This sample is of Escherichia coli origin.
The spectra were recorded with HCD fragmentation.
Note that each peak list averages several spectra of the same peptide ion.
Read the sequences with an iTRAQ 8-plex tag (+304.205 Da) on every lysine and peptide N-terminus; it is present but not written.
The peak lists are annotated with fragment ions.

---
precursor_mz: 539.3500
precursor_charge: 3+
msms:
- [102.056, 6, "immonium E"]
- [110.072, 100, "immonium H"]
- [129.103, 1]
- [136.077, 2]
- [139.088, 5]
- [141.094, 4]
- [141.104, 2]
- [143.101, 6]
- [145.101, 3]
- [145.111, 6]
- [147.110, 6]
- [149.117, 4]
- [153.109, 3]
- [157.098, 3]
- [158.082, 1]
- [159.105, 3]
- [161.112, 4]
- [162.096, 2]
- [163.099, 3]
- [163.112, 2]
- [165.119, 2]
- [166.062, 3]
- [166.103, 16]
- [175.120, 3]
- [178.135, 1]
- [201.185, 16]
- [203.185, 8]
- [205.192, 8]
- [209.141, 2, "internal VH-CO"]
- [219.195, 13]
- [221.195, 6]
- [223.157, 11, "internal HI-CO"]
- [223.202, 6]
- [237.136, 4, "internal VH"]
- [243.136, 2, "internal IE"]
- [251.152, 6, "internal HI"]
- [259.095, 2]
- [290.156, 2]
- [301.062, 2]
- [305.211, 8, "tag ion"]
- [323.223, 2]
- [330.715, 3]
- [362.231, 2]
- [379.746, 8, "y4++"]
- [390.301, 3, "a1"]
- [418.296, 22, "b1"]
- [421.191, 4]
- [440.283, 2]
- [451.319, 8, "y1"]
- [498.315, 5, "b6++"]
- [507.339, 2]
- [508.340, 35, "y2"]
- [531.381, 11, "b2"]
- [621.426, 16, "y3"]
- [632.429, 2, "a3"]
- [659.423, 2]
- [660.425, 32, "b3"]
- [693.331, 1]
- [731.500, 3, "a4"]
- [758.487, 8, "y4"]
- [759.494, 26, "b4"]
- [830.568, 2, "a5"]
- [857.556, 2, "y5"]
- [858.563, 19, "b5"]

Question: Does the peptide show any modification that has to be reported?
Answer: No, none.

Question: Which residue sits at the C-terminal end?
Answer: That is lysine (K).

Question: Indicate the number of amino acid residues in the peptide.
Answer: 9 amino acid residues.

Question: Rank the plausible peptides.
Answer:
* LIEVVHIGK, 99%